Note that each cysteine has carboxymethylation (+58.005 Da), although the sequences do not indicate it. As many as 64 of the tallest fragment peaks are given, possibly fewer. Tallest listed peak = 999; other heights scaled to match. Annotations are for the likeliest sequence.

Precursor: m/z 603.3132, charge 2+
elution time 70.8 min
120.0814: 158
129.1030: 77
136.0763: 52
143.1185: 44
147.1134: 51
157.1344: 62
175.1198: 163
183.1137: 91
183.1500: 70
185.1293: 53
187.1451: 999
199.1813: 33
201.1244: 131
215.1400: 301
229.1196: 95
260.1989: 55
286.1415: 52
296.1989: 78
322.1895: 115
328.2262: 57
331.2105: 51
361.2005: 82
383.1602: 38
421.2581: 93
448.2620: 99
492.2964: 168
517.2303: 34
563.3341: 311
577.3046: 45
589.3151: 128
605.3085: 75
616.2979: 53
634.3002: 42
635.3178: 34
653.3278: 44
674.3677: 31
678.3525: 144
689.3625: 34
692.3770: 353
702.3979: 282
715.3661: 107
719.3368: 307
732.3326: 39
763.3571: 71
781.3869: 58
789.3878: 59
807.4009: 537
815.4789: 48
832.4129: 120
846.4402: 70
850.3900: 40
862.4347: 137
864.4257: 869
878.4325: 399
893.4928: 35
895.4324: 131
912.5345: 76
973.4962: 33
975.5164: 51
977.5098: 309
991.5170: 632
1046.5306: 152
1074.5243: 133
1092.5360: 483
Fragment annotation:
* 175.1198 = y1 +R
* 322.1895 = y2 +F
* 421.2581 = y3 +V
* 492.2964 = y4 +A
* 563.3341 = y5 +A
* 692.3770 = y6 +E
* 807.4009 = y7 +D
* 864.4257 = y8 +G
* 977.5098 = y9 +L
* 1092.5360 = y10 +S(fo)
* 229.1196 = b2 +IS(fo)
* 674.3677 = y6-H2O
* 789.3878 = y7-H2O
* 1074.5243 = y10-H2O
* 201.1244 = a2
* 286.1415 = int(S(fo)LG)
* 120.0814 = imm(F)
Match: IS(fo)LGDEAAVFR, 0.75; alternatively (fo)-ISLGDEAAVFR, 0.15
Positional isomers that this scan does not fully resolve.
Precursor neutral mass: 1204.612 Da

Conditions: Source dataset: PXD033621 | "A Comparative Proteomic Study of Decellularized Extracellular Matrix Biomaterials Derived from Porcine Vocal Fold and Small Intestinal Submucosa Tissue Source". Organism of origin: Sus scrofa. The sample: material: vocal fold; treatment: decellularized. Digestion of the proteins employed trypsin. MS instrument: Orbitrap Fusion.